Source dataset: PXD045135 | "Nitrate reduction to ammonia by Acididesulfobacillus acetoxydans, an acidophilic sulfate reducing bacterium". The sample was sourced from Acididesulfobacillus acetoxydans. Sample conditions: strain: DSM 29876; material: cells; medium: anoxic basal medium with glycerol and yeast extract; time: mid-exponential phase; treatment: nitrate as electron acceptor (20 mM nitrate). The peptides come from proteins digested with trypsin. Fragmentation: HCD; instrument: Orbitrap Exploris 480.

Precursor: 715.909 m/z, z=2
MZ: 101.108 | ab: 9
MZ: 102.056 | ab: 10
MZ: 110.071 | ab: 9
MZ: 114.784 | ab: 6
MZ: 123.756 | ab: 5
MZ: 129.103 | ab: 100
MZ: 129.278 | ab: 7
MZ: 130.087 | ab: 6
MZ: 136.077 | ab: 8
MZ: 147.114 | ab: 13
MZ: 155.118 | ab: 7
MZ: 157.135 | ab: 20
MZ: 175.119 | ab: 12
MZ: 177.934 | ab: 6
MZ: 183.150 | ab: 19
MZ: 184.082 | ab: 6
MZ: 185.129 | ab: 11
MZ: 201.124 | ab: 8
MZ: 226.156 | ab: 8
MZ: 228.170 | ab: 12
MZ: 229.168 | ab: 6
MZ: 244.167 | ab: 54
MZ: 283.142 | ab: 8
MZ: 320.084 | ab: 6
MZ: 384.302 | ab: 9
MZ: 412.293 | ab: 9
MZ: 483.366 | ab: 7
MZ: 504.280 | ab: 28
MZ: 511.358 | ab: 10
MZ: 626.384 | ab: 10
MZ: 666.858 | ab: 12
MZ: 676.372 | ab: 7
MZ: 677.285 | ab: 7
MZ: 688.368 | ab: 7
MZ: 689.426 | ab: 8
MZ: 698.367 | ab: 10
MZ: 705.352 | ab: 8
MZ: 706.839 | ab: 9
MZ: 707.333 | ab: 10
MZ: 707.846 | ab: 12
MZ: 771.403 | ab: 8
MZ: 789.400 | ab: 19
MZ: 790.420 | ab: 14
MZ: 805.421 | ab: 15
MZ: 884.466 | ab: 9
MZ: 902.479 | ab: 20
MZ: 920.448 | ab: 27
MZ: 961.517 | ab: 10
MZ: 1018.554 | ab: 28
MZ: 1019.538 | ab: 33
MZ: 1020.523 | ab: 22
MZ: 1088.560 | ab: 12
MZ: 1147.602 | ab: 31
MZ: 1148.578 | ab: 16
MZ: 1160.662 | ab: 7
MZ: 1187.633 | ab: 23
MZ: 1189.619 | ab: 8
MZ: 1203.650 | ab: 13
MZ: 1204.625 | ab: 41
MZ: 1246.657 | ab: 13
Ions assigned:
y1 +K	147.114
y2 +P	244.167
y9	805.421
y10 +N[+0.9840]	920.448
y13 +AIV	1203.650
b2 +KV	228.170
b4 +AI	412.293
b5 +V	511.358
b6 +N[+0.9840]	626.384
b10	884.466
b12 +GF	1088.560
b13 +V	1187.633
y1-H2O	129.103
y1-NH3	130.087
y2-H2O	226.156
a1	101.108
a5	483.366
Potential peptides:
1. KVAIVN[+0.9840]GSGGGFVPK, 99%
Mods: deamidation on N6 | Elemental formula: C65H107N17O19 | Calculated mass: 1429.7929 Da | Bonds covered: 8 of 14 | From protein: GTP cyclohydrolase 1 type 2 homolog (DEACI_4038, A0A8S0Y4T4) | Taxon: Acididesulfobacillus acetoxydans | Observed mass: 1429.803 Da | Order not fixed by the main ion series: K1-V2, A3-I4, G7-G10, G11-F12